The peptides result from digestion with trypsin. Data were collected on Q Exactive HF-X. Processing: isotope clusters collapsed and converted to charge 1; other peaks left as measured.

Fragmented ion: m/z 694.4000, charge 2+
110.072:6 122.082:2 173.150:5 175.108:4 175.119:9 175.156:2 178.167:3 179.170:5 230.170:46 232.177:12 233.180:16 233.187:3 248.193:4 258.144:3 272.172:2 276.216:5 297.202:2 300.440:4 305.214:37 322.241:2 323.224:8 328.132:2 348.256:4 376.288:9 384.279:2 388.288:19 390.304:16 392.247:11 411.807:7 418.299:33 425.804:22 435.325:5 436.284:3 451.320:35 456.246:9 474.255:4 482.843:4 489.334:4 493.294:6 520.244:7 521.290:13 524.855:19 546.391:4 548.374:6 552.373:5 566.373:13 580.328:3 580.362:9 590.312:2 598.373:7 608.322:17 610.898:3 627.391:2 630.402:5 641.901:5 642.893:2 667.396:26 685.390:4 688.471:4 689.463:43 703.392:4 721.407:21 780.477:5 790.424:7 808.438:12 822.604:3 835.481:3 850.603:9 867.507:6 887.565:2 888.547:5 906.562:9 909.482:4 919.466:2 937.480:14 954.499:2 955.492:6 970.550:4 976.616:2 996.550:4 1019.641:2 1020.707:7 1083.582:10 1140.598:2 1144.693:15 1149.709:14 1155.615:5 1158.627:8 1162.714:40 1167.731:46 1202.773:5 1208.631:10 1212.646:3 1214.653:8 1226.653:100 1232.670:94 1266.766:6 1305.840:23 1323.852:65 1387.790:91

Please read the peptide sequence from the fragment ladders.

Since the precursor at m/z 694.4000 has charge 2+, its neutral mass is 1386.785 Da.

y ladder, read from the C-terminal end, beginning with water plus a proton (19.018):
y1 451.320: +432.302 = K(+304.21)
y2 580.362: +129.042 = E
y3 667.396: +87.034 = S
y4 780.477: +113.081 = L/I
y5 867.507: +87.030 = S
y6 996.550: +129.043 = E
Last y ion to MH+: 391.24 = S with the terminal +304.21

b-ion series, N-terminus onward, starting at 1.007 (a proton):
b1 392.247: +391.240 = S with the terminal +304.21
b2 521.290: +129.043 = E
b3 608.322: +87.032 = S
b4 721.407: +113.085 = L/I
b5 808.438: +87.031 = S
b6 937.480: +129.042 = E
How far from the last b ion to MH+ minus water? 432.30 = K(+304.21)

The assignment is [TMTpro]-SESLSEK[TMTpro], and calculation gives its mass as 1386.785 Da. The steps do not tell L from I, so the letters chosen there are not shown by the ladders.

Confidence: 99%
Fragment annotation: 451.32 (y1) | 580.36 (y2) | 667.40 (y3) | 780.48 (y4) | 867.51 (y5) | 996.55 (y6) | 392.25 (b1) | 521.29 (b2) | 608.32 (b3) | 721.41 (b4) | 808.44 (b5) | 937.48 (b6) | 590.31 (b3-H2O) | 703.39 (b4-H2O) | 790.42 (b5-H2O) | 919.47 (b6-H2O) | 493.29 (a2) | 580.33 (a3) | 909.48 (a6) | 685.39 (precursor-H2O(2+)) | 1387.79 (precursor) | 305.21 (intact tag)